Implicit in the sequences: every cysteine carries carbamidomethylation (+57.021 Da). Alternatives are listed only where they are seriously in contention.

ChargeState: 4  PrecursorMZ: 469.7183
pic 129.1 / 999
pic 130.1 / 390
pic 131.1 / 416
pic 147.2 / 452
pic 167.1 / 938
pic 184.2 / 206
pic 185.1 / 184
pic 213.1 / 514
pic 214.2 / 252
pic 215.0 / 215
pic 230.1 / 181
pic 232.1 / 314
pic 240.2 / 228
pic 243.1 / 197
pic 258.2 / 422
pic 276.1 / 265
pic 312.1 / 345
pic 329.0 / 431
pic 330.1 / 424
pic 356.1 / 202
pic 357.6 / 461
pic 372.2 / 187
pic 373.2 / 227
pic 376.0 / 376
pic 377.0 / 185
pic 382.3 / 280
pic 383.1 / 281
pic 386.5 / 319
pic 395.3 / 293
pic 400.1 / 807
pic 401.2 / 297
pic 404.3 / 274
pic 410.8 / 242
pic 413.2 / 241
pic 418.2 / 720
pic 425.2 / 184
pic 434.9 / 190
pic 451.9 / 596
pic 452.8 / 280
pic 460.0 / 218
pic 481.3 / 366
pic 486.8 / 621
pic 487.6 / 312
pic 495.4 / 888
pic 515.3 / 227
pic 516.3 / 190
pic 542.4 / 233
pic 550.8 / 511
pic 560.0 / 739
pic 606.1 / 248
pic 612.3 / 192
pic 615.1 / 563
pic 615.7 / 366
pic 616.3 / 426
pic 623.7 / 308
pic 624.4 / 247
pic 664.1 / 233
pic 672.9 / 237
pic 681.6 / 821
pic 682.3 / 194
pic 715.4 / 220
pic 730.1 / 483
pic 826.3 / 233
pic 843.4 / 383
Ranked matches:
* QMSAPDQEAERNDKEK, probability 0.99
PTMs: none; Precursor mass error: +0.7 ppm; Precursor neutral mass: 1874.844 Da; Order not fixed by the main ion series: Q1-A4, R11-D13
Fragment ions:
- y1-H2O, 129.1
- y1, 147.2
- a2, 232.1
- b2-NH3, 243.1
- y2, 276.1
- y6++, 395.3
- y3, 404.3
- b4, 418.2
- y7++, 460.0
- y8++, 495.4
- b5, 515.3
- y9++, 560.0
- b6-H2O, 612.3
- y10++, 623.7
- y11++, 681.6
- y12++, 730.1

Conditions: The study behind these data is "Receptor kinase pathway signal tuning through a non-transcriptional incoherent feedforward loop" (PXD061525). Sampled organism(s): Arabidopsis thaliana. The study asks how CLE45 peptide signalling through the receptor kinase BAM3 regulates its downstream effector MAKR5 in Arabidopsis vascular development. MAKR5-GFP was immunoprecipitated from wild-type or bam3-2 backgrounds after mock or CLE45 treatment in three experiments (roots, seedlings, VISUAL-assay cotyledons). Interactors and MAKR5 phosphorylation were analysed by LC-MS/MS. Experimental condition: treatment: CLE45 peptide; material: seedlings; dose: 20 nM; time: 2 h treatment; extract: anti-GFP immunoprecipitate, MAKR5 gel band 60-100 kDa. Peptides were produced with trypsin as the protease. Data were collected on Orbitrap Fusion. Fragment tolerance: 0.5 m/z.